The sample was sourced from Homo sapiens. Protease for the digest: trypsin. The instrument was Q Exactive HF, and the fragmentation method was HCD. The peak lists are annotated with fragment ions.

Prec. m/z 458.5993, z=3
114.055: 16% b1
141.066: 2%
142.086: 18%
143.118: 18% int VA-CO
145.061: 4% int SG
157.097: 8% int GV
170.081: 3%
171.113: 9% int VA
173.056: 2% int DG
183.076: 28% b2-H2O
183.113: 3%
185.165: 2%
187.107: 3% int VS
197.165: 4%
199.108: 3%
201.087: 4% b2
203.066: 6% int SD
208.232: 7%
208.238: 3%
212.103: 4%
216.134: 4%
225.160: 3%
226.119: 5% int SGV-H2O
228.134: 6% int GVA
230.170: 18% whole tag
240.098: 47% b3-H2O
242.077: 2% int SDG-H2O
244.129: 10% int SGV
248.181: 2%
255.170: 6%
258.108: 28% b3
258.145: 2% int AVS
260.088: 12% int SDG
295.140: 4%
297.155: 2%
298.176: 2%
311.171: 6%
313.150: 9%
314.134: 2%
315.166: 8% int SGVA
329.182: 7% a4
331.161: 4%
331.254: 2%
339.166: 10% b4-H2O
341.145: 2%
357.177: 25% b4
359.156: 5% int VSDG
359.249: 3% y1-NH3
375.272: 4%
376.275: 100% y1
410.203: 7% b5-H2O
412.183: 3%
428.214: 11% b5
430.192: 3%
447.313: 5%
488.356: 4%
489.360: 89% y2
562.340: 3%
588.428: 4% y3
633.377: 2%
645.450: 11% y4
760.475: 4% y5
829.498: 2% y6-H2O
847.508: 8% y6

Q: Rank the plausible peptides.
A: [Acetyl]-ASGVAVSDGVIK[TMT6plex]
Confidence in the match: firm

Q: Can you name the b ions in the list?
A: b1, b2, b3, b4 and b5.

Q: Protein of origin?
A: Cofilin-1 (CFL1, P23528), residues 2 to 13.

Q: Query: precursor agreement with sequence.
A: Against the calculated m/z of 458.5994, the error is -0.3 ppm.

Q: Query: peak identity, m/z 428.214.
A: The peak at m/z 428.214 is b5: the first 5 residues (ASGVA), charge 1+.